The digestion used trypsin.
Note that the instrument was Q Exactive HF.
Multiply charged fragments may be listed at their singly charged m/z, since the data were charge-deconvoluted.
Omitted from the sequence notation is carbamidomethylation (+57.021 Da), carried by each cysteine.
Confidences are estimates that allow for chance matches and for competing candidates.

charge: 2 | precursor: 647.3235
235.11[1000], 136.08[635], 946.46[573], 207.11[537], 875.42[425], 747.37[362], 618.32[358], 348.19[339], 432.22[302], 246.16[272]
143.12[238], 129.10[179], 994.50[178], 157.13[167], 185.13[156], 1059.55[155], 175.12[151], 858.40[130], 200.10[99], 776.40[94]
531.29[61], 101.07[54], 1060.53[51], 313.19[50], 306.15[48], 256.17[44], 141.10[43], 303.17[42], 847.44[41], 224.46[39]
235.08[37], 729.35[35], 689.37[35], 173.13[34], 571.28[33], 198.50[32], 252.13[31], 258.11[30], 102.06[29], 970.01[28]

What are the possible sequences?
YALAQESVGEAR, probability 99%

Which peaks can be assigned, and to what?
- y(1)+, 175.12
- y(2)+, 246.16
- y(4)+, 432.22
- y(5)+, 531.29
- y(6)+, 618.32
- y(7)+, 747.37
- y(8)+, 875.42
- y(9)+, 946.46
- y(10)+, 1059.55
- b(2)+, 235.11
- b(3)+, 348.19
- y(7)-H2O+, 729.35
- y(8)-NH3+, 858.40
- a(2)+, 207.11
- int AL-CO, 157.13
- int AL, 185.13
- int AQ, 200.10
- int ALA, 256.17
- int QE, 258.11
- int LAQ, 313.19
- imm(Q), 101.07
- imm(E), 102.06
- imm(Y), 136.08

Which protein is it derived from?
BAR domain-containing protein (BJF96_g115, A0AA44WTI0), residues 158 to 169 (shared; other genes: 1).